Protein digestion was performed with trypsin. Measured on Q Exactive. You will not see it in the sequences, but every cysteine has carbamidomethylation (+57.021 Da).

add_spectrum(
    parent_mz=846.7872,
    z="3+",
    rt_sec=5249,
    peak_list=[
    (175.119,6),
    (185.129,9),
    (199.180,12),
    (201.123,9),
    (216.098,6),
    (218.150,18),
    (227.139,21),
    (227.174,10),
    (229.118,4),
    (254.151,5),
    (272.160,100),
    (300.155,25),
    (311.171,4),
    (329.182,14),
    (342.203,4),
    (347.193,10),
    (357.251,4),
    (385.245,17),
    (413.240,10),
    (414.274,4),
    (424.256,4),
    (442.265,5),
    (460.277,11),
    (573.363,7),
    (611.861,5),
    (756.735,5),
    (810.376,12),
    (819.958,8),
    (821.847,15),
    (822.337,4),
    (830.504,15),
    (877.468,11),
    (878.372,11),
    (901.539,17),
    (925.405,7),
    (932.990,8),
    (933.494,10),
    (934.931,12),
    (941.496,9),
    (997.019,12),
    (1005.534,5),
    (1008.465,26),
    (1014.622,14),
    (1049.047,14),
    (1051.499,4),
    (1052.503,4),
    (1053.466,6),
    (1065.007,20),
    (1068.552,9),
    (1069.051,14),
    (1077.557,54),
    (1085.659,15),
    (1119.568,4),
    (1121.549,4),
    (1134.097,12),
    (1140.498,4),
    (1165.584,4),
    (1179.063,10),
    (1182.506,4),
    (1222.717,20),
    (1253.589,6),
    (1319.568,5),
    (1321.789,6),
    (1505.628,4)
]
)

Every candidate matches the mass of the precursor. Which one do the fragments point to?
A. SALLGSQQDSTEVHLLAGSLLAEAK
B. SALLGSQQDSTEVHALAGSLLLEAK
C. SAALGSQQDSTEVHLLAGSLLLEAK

It's B: SALLGSQQDSTEVHALAGSLLLEAK.

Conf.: 99%
What each peak is:
y2+ +AK	218.150
y3+ +E	347.193
y4+ +L	460.277
y5+ +L	573.363
y8+ +GSL	830.504
y9+ +A	901.539
y10+ +L	1014.622
y11+ +A	1085.659
y12+ +H	1222.717
y12++	611.861
y13+ +V	1321.789
y16++ +STE	819.958
y17++ +D	877.468
y18++ +Q	941.496
y19++ +Q	1005.534
y20++ +S	1049.047
y21++ +G	1077.557
y22++ +L	1134.097
b3+ +SAL	272.160
b4+ +L	385.245
b5+ +G	442.265
y2-NH3+	201.123
y3-H2O+	329.182
y18-NH3++	932.990
y19-NH3++	997.019
y21-H2O++	1068.552
y21-NH3++	1069.051
b3-H2O+	254.151
b5-H2O+	424.256
a4+	357.251
a5+	414.274
internal-AL	185.129
internal-LL-CO	199.180
internal-SQ	216.098
internal-LL	227.174
internal-EV	229.118
y18-NH3++ isotope	933.494